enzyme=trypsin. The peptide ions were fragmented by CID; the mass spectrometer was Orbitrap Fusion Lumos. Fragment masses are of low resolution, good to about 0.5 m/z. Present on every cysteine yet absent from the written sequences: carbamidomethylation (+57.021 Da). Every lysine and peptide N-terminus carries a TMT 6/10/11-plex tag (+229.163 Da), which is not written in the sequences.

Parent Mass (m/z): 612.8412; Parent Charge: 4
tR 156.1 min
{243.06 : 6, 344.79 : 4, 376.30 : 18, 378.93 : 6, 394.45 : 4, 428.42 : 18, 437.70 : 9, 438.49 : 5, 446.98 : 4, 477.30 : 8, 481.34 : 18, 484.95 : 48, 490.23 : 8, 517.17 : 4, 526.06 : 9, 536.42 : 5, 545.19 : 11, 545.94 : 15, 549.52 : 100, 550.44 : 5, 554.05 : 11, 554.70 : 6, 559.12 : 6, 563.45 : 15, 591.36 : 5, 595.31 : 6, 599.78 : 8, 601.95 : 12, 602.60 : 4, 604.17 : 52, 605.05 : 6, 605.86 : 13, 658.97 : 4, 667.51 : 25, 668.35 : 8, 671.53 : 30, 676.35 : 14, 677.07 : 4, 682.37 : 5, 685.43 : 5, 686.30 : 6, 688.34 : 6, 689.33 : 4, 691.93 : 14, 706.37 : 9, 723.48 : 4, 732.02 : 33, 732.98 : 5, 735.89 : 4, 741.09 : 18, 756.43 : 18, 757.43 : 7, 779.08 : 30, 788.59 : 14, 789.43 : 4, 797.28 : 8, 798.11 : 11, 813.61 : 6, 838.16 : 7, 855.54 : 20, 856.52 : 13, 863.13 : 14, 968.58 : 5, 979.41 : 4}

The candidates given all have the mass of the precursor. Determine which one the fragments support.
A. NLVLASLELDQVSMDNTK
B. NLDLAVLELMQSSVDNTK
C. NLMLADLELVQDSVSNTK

B, which is NLDLAVLELMQSSVDNTK. The b and y ions that match come to 4 for A, 15 for B and 7 for C.

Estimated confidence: firm
Peak annotations: 549.52 = b8++; 484.95 = b7++; 732.02 = y11-H2O++; 671.53 = b10++; 779.08 = b12++; 667.51 = y10-H2O++ or b4-H2O; 855.54 = b6; 741.09 = y11++; 376.30 = y1; 428.42 = b6++; 756.43 = b5; 676.35 = y10++; 788.59 = y12-H2O++ or y5-NH3; 863.13 = b14-H2O++; 856.52 = b6 M+1; 605.86 = b9++; 706.37 = y4; 797.28 = y12++; 477.30 = y2; 757.43 = b5 M+1; 591.36 = y3; 685.43 = b4; 968.58 = b7; 979.41 = y7